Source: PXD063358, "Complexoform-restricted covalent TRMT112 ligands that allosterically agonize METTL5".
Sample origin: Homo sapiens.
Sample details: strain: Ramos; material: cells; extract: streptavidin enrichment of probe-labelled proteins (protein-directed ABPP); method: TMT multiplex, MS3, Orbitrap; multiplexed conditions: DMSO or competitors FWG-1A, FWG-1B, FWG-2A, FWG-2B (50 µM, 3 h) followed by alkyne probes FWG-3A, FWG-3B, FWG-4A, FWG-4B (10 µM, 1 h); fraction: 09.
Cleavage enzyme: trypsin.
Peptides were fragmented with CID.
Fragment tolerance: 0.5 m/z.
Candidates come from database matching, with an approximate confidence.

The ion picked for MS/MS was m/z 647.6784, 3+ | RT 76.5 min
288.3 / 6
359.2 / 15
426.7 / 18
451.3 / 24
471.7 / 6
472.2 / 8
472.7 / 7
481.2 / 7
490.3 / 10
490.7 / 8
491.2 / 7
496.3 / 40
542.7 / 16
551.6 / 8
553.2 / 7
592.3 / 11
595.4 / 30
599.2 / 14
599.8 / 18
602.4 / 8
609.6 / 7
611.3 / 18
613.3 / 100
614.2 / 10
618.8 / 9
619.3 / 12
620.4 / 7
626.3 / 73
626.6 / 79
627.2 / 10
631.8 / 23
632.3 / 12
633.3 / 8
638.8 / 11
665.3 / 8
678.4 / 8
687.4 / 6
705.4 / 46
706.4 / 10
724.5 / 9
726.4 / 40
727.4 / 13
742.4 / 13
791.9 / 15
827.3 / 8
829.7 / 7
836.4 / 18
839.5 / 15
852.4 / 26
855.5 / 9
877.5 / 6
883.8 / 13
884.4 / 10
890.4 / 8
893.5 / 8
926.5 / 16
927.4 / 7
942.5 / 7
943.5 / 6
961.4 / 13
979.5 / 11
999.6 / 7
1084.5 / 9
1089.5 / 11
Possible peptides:
1) [TMTpro]-ETGLM[Oxidation]YSIMVHALR	medium, 80%
2) [TMTpro]-ETGLMYSIM[Oxidation]VHALR	very low, 20%
From protein: DNA-dependent protein kinase catalytic subunit (PRKDC, P78527)
Assigned peaks (top candidate):
y2: 288.3
y3: 359.2
y4: 496.3
b7-H2O²⁺: 542.7
b3: 592.3
y5: 595.4
y10²⁺: 619.3
b4-H2O: 687.4
b4: 705.4
b4 M+1: 706.4
y6: 726.4
y6 M+1: 727.4
b11²⁺: 791.9
b12²⁺: 827.3
y7: 839.5
b5: 852.4
b13²⁺: 883.8
y8: 926.5
y8 M+1: 927.4
b7-H2O: 1084.5
y9: 1089.5